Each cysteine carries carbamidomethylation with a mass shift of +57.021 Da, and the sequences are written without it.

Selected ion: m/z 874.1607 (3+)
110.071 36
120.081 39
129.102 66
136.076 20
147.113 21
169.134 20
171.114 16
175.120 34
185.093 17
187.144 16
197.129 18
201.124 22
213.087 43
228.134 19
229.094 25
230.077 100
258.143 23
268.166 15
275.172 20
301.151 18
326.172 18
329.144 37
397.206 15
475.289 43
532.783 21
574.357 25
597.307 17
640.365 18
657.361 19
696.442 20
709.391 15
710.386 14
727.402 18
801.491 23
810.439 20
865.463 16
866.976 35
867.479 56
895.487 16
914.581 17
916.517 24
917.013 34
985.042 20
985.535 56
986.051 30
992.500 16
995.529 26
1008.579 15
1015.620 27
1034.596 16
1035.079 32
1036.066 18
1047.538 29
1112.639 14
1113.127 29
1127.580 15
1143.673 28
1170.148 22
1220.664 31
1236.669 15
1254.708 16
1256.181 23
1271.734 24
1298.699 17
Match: (ac)-LKQEVSPALNNLQQTLNIVTVQK
Match confidence: 0.70
Observed mass: 2619.460 Da
Identified fragments:
129.10,y(1)-18
475.29,y(4)
1143.67,y(10)
1015.62,y(9)
574.36,y(5)
1271.73,y(11)
258.14,y(2)-17
801.49,y(7)
147.11,y(1)
275.17,y(2)
640.37,b(5)
727.40,b(6)
914.58,y(8)
895.49,b(8)
1254.71,y(11)-17
1236.67,b(11)
1008.58,b(9)
709.39,b(6)-18
710.39,b(6)-17

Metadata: Sample organism: Homo sapiens. Conditions of this sample: material: integrin adhesion complexes from keratinocytes; time: 72 h culture; extract: DTBP-crosslinked integrin adhesion complex isolation, in-gel trypsin digestion. Protease used: trypsin. MS/MS acquired on Q Exactive HF.